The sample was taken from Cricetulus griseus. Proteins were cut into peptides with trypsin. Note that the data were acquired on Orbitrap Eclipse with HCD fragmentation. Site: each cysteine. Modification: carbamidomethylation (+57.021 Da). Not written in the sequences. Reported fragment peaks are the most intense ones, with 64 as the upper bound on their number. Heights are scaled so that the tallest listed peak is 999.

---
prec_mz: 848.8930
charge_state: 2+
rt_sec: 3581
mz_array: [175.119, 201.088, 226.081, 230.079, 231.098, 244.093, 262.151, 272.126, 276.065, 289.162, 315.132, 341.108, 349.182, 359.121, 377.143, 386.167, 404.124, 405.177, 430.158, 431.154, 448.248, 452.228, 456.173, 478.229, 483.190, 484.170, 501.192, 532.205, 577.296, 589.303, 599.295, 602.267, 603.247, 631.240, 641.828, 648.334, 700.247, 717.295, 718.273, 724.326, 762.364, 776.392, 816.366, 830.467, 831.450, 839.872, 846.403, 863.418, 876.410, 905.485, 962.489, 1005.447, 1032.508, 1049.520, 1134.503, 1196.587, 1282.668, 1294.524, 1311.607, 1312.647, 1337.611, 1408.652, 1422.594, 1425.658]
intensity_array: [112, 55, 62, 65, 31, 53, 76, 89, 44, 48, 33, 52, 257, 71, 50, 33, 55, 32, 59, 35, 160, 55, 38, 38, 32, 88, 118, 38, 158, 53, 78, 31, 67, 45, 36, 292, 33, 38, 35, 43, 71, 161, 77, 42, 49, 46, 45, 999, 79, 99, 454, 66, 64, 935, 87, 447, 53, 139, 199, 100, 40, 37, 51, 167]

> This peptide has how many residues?
Residues: 16.

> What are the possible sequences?
1. AAENDFSVSQAEVSSR - secure, 99%

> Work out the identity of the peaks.
- y8+, 863.42
- y10+, 1049.52
- y9+, 962.49
- y11+, 1196.59
- y6+, 648.33
- y3+, 349.18
- y12+, 1311.61
- y13+, 1425.66
- y7+, 776.39
- y4+, 448.25
- y5+, 577.30
- b5+, 501.19
- y1+, 175.12
- b3+, 272.13
- b5-NH3+, 484.17
- y2+, 262.15
- END internal, 359.12
- ND internal, 230.08
- y10-NH3+, 1032.51
- EN-H2O internal, 226.08
- AEND internal, 430.16
- AE internal, 201.09
- EN internal, 244.09
- END-H2O internal, 341.11
- NDF internal, 377.14
- precursor-H2O++, 839.87
- b6-NH3+, 631.24
- y8-NH3+, 846.40
- b7-H2O+, 717.30
- y13-NH3+, 1408.65
- b7-NH3+, 718.27
- AEN internal, 315.13
- b4+, 386.17
- b5-H2O+, 483.19